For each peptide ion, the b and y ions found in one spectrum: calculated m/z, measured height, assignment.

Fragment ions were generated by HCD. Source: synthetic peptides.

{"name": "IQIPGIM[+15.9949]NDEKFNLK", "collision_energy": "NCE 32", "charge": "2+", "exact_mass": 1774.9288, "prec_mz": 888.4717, "mz": [147.11, 242.15, 260.20, 355.23, 374.24, 509.31, 521.31, 577.78, 622.39, 634.32, 649.40, 662.83, 711.36, 767.90, 778.45, 893.47, 1007.52, 1154.55, 1267.64, 1324.66, 1421.71, 1534.79], "intensity": [32, 999, 35, 79, 43, 16, 51, 18, 6, 16, 48, 45, 805, 108, 75, 28, 49, 57, 15, 45, 301, 19], "ann": ["y1", "b2", "y2", "b3", "y3", "b5", "y4", "y9(2+)", "b6", "y10(2+)", "y5", "y11(2+)", "y12(2+)", "y13(2+)", "y6", "y7", "y8", "y9", "y10", "y11", "y12", "y13"]}

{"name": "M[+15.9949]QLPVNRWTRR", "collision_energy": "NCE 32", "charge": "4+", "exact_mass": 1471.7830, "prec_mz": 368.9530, "mz": [175.12, 296.84, 309.68, 329.86, 362.21, 399.90, 444.75, 494.28, 542.81], "intensity": [278, 15, 31, 91, 999, 23, 49, 108, 218], "ann": ["y1", "y6(3+)", "y4(2+)", "y7(3+)", "y8(3+)", "y9(3+)", "y6(2+)", "y7(2+)", "y8(2+)"]}

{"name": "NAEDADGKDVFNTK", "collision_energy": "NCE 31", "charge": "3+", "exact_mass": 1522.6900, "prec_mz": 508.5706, "mz": [147.11, 186.09, 248.16, 362.20, 454.75, 509.27, 512.26, 547.78, 605.29, 608.34, 669.81, 705.33, 723.37, 908.48], "intensity": [207, 200, 93, 72, 304, 999, 190, 251, 485, 118, 598, 346, 258, 85], "ann": ["y1", "b2", "y2", "y3", "y8(2+)", "y4", "y9(2+)", "y10(2+)", "y11(2+)", "y5", "y12(2+)", "y13(2+)", "y6", "y8"]}

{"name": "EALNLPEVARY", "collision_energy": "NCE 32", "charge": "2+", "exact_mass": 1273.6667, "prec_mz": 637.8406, "mz": [182.08, 201.09, 314.17, 338.18, 367.70, 409.22, 424.24, 428.21, 508.29, 541.30, 637.33, 638.35, 734.38, 847.47, 961.51, 1074.59], "intensity": [13, 118, 43, 18, 50, 36, 8, 79, 63, 35, 54, 18, 999, 150, 205, 46], "ann": ["y1", "b2", "b3", "y2", "y6(2+)", "y3", "y7(2+)", "b4", "y4", "b5", "y5", "b6", "y6", "y7", "y8", "y9"]}

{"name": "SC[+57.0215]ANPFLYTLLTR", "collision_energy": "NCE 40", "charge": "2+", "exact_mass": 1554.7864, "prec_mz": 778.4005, "mz": [175.12, 248.07, 276.17, 319.11, 389.25, 433.15, 502.33, 530.20, 603.38, 766.45, 879.53, 1026.60, 1123.65, 1237.69, 1308.73], "intensity": [337, 719, 134, 293, 130, 76, 129, 12, 237, 489, 339, 183, 999, 156, 162], "ann": ["y1", "b2", "y2", "b3", "y3", "b4", "y4", "b5", "y5", "y6", "y7", "y8", "y9", "y10", "y11"]}

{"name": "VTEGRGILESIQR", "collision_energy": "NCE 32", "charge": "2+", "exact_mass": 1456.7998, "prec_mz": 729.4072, "mz": [175.12, 201.12, 303.18, 503.29, 543.29, 564.83, 629.35, 632.34, 713.39, 745.42, 826.48, 858.50, 915.53, 955.52, 1042.55, 1155.64, 1283.70], "intensity": [464, 57, 44, 416, 148, 999, 30, 129, 48, 224, 47, 39, 358, 380, 137, 221, 224], "ann": ["y1", "b2", "y2", "y4", "b5", "y10(2+)", "y11(2+)", "y5", "b7", "y6", "b8", "y7", "y8", "b9", "b10", "b11", "b12"]}

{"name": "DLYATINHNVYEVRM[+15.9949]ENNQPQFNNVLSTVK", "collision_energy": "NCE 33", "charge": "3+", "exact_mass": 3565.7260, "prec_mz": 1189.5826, "mz": [147.11, 229.12, 246.18, 347.23, 392.18, 434.26, 463.22, 547.34, 564.27, 646.41, 844.92, 874.50, 928.45, 1021.57, 1042.50, 1067.54, 1141.56, 1161.03, 1246.68, 1273.59, 1388.68, 1445.70], "intensity": [402, 628, 389, 402, 999, 928, 444, 549, 484, 177, 148, 320, 271, 182, 341, 258, 291, 702, 607, 240, 278, 198], "ann": ["y1", "b2", "y2", "y3", "b3", "y4", "b4", "y5", "b5", "y6", "b14(2+)", "y8", "b8", "y9", "b9", "y18(2+)", "b10", "b19(2+)", "y11", "b21(2+)", "y23(2+)", "y24(2+)"]}